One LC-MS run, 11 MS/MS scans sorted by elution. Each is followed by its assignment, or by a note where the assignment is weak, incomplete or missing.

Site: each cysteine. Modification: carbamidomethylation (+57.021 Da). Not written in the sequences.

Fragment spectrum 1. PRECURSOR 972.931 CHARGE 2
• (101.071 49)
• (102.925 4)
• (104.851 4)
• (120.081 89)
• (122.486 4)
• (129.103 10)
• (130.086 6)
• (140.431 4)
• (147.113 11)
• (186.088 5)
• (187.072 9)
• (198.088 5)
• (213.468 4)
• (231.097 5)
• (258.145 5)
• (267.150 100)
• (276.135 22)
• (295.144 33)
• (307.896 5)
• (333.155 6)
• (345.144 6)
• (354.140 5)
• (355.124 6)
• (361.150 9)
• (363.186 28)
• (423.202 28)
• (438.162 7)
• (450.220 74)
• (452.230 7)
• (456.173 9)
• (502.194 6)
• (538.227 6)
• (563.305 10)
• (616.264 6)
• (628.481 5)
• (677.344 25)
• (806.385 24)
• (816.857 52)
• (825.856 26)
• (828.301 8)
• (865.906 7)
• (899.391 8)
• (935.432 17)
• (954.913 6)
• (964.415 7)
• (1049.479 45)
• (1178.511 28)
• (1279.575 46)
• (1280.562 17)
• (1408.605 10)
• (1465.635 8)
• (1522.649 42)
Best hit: FFQGGETENEENLSSEK
Probability: 99%
Modified residues: none
Calculated mass: 1943.8385 Da
Matched intensity: 86%
Protein match: Protein transport protein Sec16A (SEC16A, O15027)
Peak annotations:
101.071 → imm(Q)
120.081 → imm(F)
129.103 → y1-H2O
130.086 → y1-NH3
147.113 → y1
186.088 → internal QG
187.072 → internal GE
231.097 → internal ET
258.145 → y2-H2O
267.150 → a2
276.135 → internal FQ
295.144 → b2
333.155 → internal FQG
363.186 → y3
423.202 → b3
450.220 → y4
563.305 → y5
677.344 → y6
806.385 → y7
816.857 → y15-H2O²⁺
825.856 → y15²⁺
899.391 → y16²⁺
935.432 → y8
964.415 → prec-NH3²⁺
1049.479 → y9
1178.511 → y10
1279.575 → y11
1408.605 → y12
1465.635 → y13
1522.649 → y14

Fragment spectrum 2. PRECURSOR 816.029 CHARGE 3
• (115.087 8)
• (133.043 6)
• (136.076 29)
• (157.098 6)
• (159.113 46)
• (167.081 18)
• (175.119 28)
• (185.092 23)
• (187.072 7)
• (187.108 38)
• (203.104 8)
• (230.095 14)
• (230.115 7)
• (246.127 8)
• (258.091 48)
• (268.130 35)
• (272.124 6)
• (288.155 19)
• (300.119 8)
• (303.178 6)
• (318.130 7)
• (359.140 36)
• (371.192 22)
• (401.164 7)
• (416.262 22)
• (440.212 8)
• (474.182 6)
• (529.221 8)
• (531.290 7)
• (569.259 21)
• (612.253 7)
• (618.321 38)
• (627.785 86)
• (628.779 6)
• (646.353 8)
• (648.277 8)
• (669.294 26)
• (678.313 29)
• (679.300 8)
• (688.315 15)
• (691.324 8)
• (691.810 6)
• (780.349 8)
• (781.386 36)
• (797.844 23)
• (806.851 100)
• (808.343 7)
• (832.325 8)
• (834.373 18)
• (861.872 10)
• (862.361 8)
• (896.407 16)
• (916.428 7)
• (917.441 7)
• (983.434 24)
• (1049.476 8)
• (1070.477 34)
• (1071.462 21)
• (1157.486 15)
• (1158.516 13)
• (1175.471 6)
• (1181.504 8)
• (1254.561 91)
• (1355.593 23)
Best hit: SVTTSETQPCTPSSSDYSDLQR
Probability: 99%
Modified residues: only the fixed ones
Calculated mass: 2445.0602 Da
Matched intensity: 72%
Protein match: Vasodilator-stimulated phosphoprotein (VASP, P50552)
Peak annotations:
133.043 → imm(C(cam))
136.076 → imm(Y)
157.098 → internal PS-CO
159.113 → a2
167.081 → internal PS-H2O
175.119 → y1
185.092 → internal PS
187.108 → b2
203.104 → internal TT
230.095 → internal PC-CO
230.115 → internal TQ
258.091 → internal PC
272.124 → internal PSS
288.155 → b3
300.119 → internal TSE-H2O
303.178 → y2
318.130 → internal TSE
359.140 → internal PCT
371.192 → b4-H2O
416.262 → y3
474.182 → internal PSSSD
531.290 → y4
618.321 → y5
627.785 → y11²⁺
678.313 → y12²⁺
688.315 → b7-H2O
781.386 → y6
797.844 → y14-H2O²⁺
806.851 → y14²⁺
861.872 → y15-H2O²⁺
862.361 → y15-NH3²⁺
896.407 → y7
1070.477 → y9
1254.561 → y11

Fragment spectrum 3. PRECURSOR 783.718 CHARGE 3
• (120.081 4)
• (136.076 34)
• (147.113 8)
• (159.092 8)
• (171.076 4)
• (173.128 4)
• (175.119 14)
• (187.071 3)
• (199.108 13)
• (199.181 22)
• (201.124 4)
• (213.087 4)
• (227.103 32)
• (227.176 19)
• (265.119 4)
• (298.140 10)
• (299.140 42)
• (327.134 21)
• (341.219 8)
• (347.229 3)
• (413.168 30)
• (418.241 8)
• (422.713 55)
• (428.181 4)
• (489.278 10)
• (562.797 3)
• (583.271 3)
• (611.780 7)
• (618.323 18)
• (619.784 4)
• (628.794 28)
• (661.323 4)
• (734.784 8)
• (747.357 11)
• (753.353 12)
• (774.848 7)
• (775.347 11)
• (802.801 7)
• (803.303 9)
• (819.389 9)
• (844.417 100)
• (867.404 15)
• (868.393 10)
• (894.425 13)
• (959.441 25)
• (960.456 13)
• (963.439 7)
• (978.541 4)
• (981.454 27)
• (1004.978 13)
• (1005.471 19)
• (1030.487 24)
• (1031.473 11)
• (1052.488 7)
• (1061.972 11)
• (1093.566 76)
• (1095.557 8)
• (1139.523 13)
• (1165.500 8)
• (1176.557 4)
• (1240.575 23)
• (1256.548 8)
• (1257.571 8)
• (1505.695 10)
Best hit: LLNPRPSEADPEADPEEATAAR
Probability: 99%
Modified residues: none
Calculated mass: 2348.1244 Da
Matched intensity: 59%
Protein match: Protein AATF (AATF, Q9NY61)
Peak annotations:
175.119 → y1
187.071 → internal AD
199.108 → internal PE-CO
199.181 → a2
213.087 → internal DP
227.103 → internal PE
227.176 → b2
298.140 → internal PEA
341.219 → b3
413.168 → internal EADP
418.241 → y4
422.713 → y8²⁺
489.278 → y5
618.323 → y6
619.784 → y12-H2O²⁺
628.794 → y12²⁺
747.357 → y7
844.417 → y8
959.441 → y9
978.541 → b9
1004.978 → y19²⁺
1005.471 → y19²⁺ isotope
1030.487 → y10
1052.488 → b20²⁺
1061.972 → y20²⁺
1093.566 → b10

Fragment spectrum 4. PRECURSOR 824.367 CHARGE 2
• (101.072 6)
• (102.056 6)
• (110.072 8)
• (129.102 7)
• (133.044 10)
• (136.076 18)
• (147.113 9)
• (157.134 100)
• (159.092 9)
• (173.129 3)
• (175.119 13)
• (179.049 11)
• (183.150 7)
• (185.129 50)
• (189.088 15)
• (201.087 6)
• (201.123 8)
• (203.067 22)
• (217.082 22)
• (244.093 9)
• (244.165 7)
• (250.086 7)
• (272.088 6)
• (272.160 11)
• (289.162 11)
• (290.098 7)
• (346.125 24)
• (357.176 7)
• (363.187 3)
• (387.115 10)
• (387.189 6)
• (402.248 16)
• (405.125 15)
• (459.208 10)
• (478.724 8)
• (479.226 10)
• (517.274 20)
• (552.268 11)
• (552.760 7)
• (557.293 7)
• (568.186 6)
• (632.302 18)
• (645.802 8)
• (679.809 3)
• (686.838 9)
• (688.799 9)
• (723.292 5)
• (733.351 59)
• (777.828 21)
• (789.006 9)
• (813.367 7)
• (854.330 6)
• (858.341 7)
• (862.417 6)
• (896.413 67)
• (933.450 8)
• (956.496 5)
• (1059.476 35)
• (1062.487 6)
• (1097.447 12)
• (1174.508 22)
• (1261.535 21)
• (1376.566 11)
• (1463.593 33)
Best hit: AISDSDYYTDDINR
Probability: 99%
Modified residues: none
Calculated mass: 1646.7060 Da
Matched intensity: 66%
Protein match: Exostosin-2 (EXT2, Q93063)
Peak annotations:
136.076 → imm(Y)
157.134 → a2
173.129 → internal IS-CO
175.119 → y1
185.129 → b2
189.088 → internal TD-CO
201.123 → internal IS
203.067 → internal SD
217.082 → internal TD
244.165 → a3
272.088 → internal SDS-H2O
272.160 → b3
289.162 → y2
290.098 → internal SDS
387.189 → b4
402.248 → y3
405.125 → internal SDSD
517.274 → y4
632.302 → y5
723.292 → y12-H2O²⁺
733.351 → y6
896.413 → y7
1059.476 → y8
1174.508 → y9
1261.535 → y10
1376.566 → y11
1463.593 → y12

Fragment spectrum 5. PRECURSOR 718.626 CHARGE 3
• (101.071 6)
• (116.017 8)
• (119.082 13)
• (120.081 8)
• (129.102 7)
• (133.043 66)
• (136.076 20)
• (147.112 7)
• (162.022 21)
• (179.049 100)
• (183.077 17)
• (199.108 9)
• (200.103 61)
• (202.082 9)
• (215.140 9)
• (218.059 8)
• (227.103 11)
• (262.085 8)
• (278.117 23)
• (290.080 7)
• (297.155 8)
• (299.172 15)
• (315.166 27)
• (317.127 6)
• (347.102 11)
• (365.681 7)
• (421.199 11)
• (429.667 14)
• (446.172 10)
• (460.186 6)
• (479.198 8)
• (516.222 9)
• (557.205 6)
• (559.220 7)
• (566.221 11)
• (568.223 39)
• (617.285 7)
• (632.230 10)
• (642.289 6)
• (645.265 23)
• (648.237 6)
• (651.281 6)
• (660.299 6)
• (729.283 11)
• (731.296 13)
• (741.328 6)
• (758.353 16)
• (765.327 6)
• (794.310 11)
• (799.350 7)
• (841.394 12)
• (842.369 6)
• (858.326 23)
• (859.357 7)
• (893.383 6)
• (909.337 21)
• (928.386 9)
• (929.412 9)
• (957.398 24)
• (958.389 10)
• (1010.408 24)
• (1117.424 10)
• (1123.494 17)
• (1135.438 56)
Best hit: AQVGCEITCPEN(deam)SHYEVC
Probability: 99%
Modified residues: deamidation on N12
Calculated mass: 2152.8500 Da
Matched intensity: 65%
Protein match: IgGFc-binding protein (FCGBP, Q9Y6R7)
Peak annotations:
101.071 → imm(Q)
133.043 → imm(C(cam))
136.076 → imm(Y)
179.049 → y1
183.077 → b2-NH3
199.108 → internal PE-CO
200.103 → b2
215.140 → internal IT
218.059 → internal GC
227.103 → internal PE
262.085 → internal TC
278.117 → y2
290.080 → internal CE
299.172 → b3
317.127 → internal VGC
347.102 → internal GCE
446.172 → y7-H2O²⁺
460.186 → internal GCEI
516.222 → b5
559.220 → y9-H2O²⁺
566.221 → internal PEN(deam)SH
568.223 → y9²⁺
645.265 → b6
648.237 → y10²⁺
729.283 → internal PEN(deam)SHY
741.328 → b7-NH3
758.353 → b7
794.310 → y6
841.394 → b8-H2O
842.369 → b8-NH3
909.337 → y7
1117.424 → y9-H2O
1135.438 → y9

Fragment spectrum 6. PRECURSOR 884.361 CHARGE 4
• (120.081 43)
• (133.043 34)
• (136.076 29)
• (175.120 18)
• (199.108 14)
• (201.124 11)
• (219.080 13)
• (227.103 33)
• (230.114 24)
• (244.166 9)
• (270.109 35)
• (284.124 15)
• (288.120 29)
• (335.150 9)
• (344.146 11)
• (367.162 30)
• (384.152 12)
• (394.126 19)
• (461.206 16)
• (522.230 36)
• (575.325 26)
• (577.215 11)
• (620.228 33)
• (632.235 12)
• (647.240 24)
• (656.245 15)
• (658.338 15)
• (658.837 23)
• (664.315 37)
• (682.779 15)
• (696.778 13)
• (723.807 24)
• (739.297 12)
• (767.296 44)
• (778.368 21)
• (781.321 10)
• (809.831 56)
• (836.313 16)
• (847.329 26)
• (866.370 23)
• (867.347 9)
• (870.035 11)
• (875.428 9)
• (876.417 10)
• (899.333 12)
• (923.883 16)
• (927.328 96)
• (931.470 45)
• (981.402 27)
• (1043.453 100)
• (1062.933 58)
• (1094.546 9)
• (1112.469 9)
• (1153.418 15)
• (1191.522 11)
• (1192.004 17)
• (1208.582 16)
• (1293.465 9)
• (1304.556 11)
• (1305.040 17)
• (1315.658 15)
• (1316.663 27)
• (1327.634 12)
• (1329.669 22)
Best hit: RMDGCFCPEGTVYDDIGDSGCVPVSQCHCR
Probability: 99%
Modified residues: only the fixed ones
Calculated mass: 3533.3985 Da
Matched intensity: 69%
Protein match: Mucin-2 (MUC2, Q02817)
Peak annotations:
120.081 → imm(F)
133.043 → imm(C(cam))
136.076 → imm(Y)
175.120 → y1
199.108 → internal PE-CO
201.124 → internal TV
227.103 → internal PE
270.109 → internal EGT-H2O
284.124 → internal PEG
288.120 → internal EGT
335.150 → y2
344.146 → internal DDI
384.152 → b6²⁺
394.126 → internal YDD
522.230 → y8²⁺
577.215 → b9²⁺
620.228 → b5
632.235 → y4
647.240 → b11-H2O²⁺
656.245 → b11²⁺
696.778 → b12-H2O²⁺
723.807 → y12²⁺
739.297 → a6
767.296 → b6
781.321 → y13²⁺
809.831 → y14²⁺
836.313 → b14-NH3²⁺
847.329 → y6
866.370 → y15²⁺
870.035 → y23³⁺
899.333 → a7
923.883 → y16²⁺
927.328 → b7
981.402 → y17²⁺
1043.453 → y8
1062.933 → y18²⁺
1112.469 → y19²⁺
1153.418 → b9
1304.556 → y23²⁺

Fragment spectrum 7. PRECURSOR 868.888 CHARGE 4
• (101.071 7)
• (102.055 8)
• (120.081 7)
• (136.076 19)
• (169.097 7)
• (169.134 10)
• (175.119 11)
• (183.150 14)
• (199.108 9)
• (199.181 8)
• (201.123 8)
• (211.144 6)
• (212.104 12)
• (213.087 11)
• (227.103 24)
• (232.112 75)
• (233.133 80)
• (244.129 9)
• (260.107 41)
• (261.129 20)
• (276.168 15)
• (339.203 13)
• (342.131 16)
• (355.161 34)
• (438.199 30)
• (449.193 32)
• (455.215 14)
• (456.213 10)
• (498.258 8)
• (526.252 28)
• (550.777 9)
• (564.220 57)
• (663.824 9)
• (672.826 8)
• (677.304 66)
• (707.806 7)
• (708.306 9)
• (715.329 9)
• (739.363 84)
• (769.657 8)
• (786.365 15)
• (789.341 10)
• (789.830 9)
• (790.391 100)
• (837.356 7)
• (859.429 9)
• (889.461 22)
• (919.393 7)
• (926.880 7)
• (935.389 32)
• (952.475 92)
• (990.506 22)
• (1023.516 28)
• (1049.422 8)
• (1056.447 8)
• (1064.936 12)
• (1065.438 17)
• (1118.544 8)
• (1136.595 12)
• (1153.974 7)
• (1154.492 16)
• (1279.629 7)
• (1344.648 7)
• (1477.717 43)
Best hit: CVPIQQCGCYHNGVYYEPEQTVLIDNCR
Probability: 90%
Modified residues: only the fixed ones
Calculated mass: 3471.5105 Da
Matched intensity: 43%
Protein match: IgGFc-binding protein (FCGBP, Q9Y6R7)
Peak annotations:
101.071 → imm(Q)
102.055 → imm(E)
136.076 → imm(Y)
175.119 → y1
232.112 → a2
260.107 → b2
339.203 → internal PIQ
355.161 → internal PEQ
449.193 → y3
456.213 → internal PEQT
550.777 → y9-H2O²⁺
564.220 → y4
663.824 → y11-H2O²⁺
672.826 → y11²⁺
677.304 → y5
790.391 → y6
837.356 → b14²⁺
889.461 → y7
990.506 → y8
1064.936 → b17²⁺
1065.438 → b17²⁺ isotope
1344.648 → y11

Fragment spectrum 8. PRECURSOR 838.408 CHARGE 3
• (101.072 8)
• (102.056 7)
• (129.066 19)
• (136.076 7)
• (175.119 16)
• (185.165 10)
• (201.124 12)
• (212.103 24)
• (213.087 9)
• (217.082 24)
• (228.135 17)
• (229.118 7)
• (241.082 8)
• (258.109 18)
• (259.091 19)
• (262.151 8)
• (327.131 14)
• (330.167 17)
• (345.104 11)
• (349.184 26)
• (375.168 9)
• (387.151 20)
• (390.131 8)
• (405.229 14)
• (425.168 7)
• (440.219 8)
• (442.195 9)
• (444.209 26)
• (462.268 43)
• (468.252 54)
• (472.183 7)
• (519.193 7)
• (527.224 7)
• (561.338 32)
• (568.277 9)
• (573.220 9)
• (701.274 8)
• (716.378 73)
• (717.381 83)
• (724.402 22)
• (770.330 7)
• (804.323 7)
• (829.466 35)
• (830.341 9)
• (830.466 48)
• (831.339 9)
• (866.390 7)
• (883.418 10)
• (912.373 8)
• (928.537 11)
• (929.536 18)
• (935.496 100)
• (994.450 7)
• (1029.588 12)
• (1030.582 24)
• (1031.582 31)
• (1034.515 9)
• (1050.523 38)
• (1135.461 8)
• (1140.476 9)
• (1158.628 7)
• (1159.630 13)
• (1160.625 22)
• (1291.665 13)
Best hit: (ac)-DLNHENLKGGDDLDPNYVLSSR
Probability: 70%
Close rivals: DLNHENLK(ac)GGDDLDPNYVLSSR [15%]
Protein match: Creatine kinase M-type (CKM, P06732)
Peak annotations (best match):
102.056 → imm(E)
136.076 → imm(Y)
175.119 → y1
262.151 → y2
327.131 → internal DPN
345.104 → internal GGDD
349.184 → y3
375.168 → internal PNY
462.268 → y4
468.252 → y8²⁺
561.338 → y5
724.402 → y6
935.496 → y8
1050.523 → y9

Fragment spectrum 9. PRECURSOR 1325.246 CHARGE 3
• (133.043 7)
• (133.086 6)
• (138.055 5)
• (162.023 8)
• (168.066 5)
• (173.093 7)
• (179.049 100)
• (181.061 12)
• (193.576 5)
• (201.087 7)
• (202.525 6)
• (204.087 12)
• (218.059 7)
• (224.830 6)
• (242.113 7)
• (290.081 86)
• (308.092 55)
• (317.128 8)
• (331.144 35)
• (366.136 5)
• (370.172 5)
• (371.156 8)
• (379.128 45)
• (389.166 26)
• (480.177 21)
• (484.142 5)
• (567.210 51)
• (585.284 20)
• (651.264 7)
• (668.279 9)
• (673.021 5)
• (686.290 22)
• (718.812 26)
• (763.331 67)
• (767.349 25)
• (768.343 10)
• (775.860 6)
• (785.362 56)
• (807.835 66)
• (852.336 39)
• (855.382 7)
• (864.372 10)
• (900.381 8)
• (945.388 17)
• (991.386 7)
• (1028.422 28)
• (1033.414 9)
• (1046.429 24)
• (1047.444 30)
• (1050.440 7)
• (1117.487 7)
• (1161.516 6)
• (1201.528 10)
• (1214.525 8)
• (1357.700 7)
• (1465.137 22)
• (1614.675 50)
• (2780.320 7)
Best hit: CGPGGGSLVCTPASCGLGEVCGLLPSGQHGCQPVSTAEC
Probability: 90%
Modified residues: only the fixed ones
Calculated mass: 3972.6991 Da
Matched intensity: 75%
Protein match: IgGFc-binding protein (FCGBP, Q9Y6R7)
Peak annotations:
133.043 → a1
173.093 → internal TA
179.049 → y1
201.087 → internal AE
218.059 → b2
242.113 → internal PSG
290.081 → y2-H2O
308.092 → y2
317.128 → internal VCG
331.144 → internal CGL
370.172 → internal PSGQ
379.128 → y3
389.166 → internal STAE
480.177 → y4
567.210 → y5
585.284 → internal PVSTAE
668.279 → b8-H2O
686.290 → b8
763.331 → y7
767.349 → b9-H2O
785.362 → b9
807.835 → y15²⁺
855.382 → y16-H2O²⁺
864.372 → y16²⁺
945.388 → b10
1028.422 → b11-H2O
1033.414 → y9-H2O
1046.429 → b11
1214.525 → b13
1614.675 → y15

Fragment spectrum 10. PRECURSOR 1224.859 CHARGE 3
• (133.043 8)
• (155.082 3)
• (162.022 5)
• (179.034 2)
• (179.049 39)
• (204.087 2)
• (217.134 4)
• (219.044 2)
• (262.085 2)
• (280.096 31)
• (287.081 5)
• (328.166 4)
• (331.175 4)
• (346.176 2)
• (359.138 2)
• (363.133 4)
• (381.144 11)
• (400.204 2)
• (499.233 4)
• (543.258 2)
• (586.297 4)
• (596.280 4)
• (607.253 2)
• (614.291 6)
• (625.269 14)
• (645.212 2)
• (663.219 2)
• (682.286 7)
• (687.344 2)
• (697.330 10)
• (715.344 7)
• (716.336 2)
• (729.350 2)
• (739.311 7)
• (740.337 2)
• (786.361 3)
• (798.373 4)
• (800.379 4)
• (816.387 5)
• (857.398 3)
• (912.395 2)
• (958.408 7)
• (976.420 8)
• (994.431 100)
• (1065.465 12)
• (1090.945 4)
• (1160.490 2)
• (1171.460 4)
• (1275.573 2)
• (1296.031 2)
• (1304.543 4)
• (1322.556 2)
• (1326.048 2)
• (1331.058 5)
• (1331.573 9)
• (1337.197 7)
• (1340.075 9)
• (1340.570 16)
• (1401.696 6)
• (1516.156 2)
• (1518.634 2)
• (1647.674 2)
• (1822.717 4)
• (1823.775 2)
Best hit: GSCPTCPEDRLEQYEGPGFCGPLAPGTGGPFTTC
Probability: 90%
Modified residues: only the fixed ones
Calculated mass: 3671.5425 Da
Matched intensity: 72%
Protein match: IgGFc-binding protein (FCGBP, Q9Y6R7)
Peak annotations:
133.043 → imm(C(cam))
155.082 → internal GP
179.049 → y1
262.085 → y2-H2O
280.096 → y2
287.081 → b3-H2O
328.166 → internal PFT-H2O
346.176 → internal PFT
359.138 → internal CPT
363.133 → y3-H2O
381.144 → y3
607.253 → y5-H2O
625.269 → y5
645.212 → b6-H2O
663.219 → b6
682.286 → y6
739.311 → y7
976.420 → y10-H2O
994.431 → y10
1065.465 → y11
1090.945 → b19²⁺
1296.031 → b23-NH3²⁺
1304.543 → b23²⁺
1331.058 → b24-H2O²⁺
1331.573 → b24-NH3²⁺
1340.075 → b24²⁺
1340.570 → b24²⁺ isotope
1516.156 → b29-NH3²⁺
1822.717 → b15

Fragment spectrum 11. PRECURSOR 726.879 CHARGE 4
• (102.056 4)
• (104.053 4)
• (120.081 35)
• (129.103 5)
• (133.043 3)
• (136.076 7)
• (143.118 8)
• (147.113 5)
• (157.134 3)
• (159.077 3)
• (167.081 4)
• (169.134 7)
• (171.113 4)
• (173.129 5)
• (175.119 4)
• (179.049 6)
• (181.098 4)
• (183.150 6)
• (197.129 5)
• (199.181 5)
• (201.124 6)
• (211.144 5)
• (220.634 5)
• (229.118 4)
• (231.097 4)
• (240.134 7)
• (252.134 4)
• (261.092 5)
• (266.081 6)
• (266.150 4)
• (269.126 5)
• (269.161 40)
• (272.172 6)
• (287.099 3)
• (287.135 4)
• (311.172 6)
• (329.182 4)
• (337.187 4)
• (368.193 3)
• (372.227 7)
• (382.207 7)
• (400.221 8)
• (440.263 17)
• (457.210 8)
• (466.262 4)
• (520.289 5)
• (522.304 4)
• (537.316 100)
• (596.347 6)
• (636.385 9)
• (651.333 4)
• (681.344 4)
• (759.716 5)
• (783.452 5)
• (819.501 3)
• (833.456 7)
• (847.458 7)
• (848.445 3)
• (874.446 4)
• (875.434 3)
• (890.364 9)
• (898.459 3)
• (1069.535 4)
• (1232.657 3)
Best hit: GLSAAPVPTAPAAGAPLMDFGNDFVPPAPR
Probability: 90%
Modified residues: none
Calculated mass: 2903.4640 Da
Matched intensity: 72%
Protein match: Reticulon-4 (RTN4, Q9NQC3)
Peak annotations:
104.053 → imm(M)
120.081 → imm(F)
143.118 → a2
159.077 → internal SA
169.134 → internal PV-CO
171.113 → b2
173.129 → internal LS-CO
175.119 → y1
183.150 → internal PL-CO
197.129 → internal PV
201.124 → internal LS
211.144 → internal PL
220.634 → y4²⁺
240.134 → b3-H2O
266.150 → internal PPA
269.161 → y5²⁺
272.172 → y2
287.099 → internal GND
311.172 → b4-H2O
329.182 → b4
368.193 → internal PAAGA
372.227 → a5
382.207 → b5-H2O
400.221 → b5
440.263 → y4
457.210 → internal PLMD
520.289 → y5-NH3
537.316 → y5
596.347 → b7
636.385 → y6
783.452 → y7
847.458 → b10-H2O
1069.535 → y10
1232.657 → b15

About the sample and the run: Sample origin: Homo sapiens. Dissociation method: HCD.